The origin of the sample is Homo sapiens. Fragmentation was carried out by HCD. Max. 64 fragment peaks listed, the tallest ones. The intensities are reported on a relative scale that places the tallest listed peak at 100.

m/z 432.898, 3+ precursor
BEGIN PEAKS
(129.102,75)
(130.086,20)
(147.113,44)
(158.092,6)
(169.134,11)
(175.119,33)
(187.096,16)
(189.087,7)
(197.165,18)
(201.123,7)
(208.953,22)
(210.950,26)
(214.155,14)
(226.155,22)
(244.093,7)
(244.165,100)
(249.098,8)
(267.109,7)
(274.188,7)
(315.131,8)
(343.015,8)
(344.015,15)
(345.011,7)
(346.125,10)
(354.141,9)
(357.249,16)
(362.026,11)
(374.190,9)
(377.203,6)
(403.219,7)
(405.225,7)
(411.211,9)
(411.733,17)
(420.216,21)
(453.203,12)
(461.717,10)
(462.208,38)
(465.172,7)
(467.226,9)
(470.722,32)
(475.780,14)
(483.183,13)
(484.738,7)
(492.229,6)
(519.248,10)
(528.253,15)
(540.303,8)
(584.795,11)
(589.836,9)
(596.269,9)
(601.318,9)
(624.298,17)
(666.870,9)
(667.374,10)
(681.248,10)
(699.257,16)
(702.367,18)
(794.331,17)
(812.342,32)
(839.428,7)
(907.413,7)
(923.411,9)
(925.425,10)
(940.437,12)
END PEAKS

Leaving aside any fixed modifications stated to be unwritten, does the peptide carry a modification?
No, nothing to report.

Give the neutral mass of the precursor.
The value is 1295.672 Da, the product of (m/z − 1.00728) and 3.

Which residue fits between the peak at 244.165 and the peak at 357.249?
For a gap of 113.084, the match is leucine or isoleucine (L/I), with residue mass 113.084.

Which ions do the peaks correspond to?
147.113 [y1+], 244.165 [y2+], 357.249 [y3+], 601.318 [y5+], 702.367 [y6+], 839.428 [y7+], 420.216 [y7++], 484.738 [y8++], 528.253 [y9++], 584.795 [y10++], 940.437 [b8+], 470.722 [b8++], 129.102 [y1-H2O+], 130.086 [y1-NH3+], 226.155 [y2-H2O+], 411.211 [y7-H2O++], 519.248 [y9-H2O++], 923.411 [b8-NH3+], 461.717 [b8-H2O++], 462.208 [b8-NH3++], 346.125 [int TED], 354.141 [int SEH], 467.226 [int LSEH], 483.183 [int HTED]

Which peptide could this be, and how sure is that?
KLSEHTEDLPK - high